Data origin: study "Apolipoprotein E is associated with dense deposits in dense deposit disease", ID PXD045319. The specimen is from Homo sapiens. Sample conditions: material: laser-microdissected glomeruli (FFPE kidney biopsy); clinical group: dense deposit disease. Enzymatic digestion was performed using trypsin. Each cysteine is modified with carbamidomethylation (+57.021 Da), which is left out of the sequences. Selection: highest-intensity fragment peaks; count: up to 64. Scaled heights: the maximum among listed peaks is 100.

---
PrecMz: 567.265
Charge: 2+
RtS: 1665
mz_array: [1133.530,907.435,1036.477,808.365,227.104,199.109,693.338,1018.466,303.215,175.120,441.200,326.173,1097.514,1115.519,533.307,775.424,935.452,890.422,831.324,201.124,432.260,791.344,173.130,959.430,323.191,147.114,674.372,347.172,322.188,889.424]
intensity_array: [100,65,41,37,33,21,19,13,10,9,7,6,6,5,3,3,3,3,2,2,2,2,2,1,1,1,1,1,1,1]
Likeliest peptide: PEVDCTEKR
Confidence: near certain, 99%
PTMs: only the fixed ones; Monoisotopic mass: 1132.5183 Da; Explained intensity: 93%; Bonds covered: 8 of 8; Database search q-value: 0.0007; Protein match: Complement factor H-related protein 5 (CFHR5, Q9BXR6); Neutral mass: 1132.515 Da; Peptide ends: one end was not made by the enzyme; Stretches of unproven order: none
Explained peaks: 175.12: y1 | 303.22: y2 | 432.26: y3 | 533.31: y4 | 693.34: y5 | 347.17: y5++ | 808.37: y6 | 907.44: y7 | 1036.48: y8 | 227.10: b2 | 326.17: b3 | 441.20: b4 | 831.32: b7 | 791.34: y6-NH3 | 889.42: y7-H2O | 1018.47: y8-H2O | 199.11: a2 | 1133.53: prec